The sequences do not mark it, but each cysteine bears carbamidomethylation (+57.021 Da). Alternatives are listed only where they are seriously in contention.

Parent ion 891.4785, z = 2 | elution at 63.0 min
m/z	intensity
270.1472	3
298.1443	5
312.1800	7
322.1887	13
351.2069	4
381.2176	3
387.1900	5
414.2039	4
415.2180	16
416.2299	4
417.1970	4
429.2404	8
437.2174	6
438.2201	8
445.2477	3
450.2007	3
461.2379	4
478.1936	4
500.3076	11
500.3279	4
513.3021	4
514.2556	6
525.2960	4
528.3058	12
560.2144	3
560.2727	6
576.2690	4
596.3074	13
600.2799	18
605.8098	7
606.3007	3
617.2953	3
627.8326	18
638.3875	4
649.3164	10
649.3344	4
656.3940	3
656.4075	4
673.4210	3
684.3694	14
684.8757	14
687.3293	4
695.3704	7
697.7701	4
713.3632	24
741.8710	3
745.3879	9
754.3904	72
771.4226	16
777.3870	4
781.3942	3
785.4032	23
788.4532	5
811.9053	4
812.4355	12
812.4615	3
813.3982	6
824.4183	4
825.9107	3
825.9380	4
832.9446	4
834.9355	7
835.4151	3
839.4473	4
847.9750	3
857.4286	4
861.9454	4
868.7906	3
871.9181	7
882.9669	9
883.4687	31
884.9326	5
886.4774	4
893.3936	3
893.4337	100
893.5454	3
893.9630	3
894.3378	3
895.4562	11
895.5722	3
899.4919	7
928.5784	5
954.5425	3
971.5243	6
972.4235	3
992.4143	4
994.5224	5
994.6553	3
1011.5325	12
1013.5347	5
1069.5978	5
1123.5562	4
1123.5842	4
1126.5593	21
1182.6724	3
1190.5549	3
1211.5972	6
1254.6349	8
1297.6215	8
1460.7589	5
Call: LVSDLKDQAVLYDFR
Match confidence: confident
Also possible: none
Modifications: none; Formula: C81H128N20O25; Precursor mass error: +3.6 ppm; Intensity explained: 48%; Bond coverage: 13 of 14; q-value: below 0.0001; Measured neutral mass: 1780.942 Da; Order taken from the database: F14-R15
Fragment assignments: y2 = 322.19, y3 = 437.22, y4 = 600.28, y5 = 713.36, y6 = 812.44, y7 = 883.47, y8 = 1011.53, y9 = 1126.56, y10 = 1254.63, y10²⁺ = 627.83, y11²⁺ = 684.37, y12²⁺ = 741.87, y13²⁺ = 785.40, y14²⁺ = 834.94, b4 = 415.22, b5 = 528.31, b6 = 656.39, b7 = 771.42, b8 = 899.49, b10 = 1069.60, b11 = 1182.67, b13 = 1460.76, y14-H2O²⁺ = 825.94, b6-H2O = 638.39, b7-NH3 = 754.39, a5 = 500.31, parent-NH3²⁺ = 882.97, y11²⁺+i = 684.88

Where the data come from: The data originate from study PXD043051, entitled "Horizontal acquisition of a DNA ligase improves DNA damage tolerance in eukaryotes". Sample origin: Adineta vaga. The protease used was trypsin. Acquisition was done on timsTOF Pro.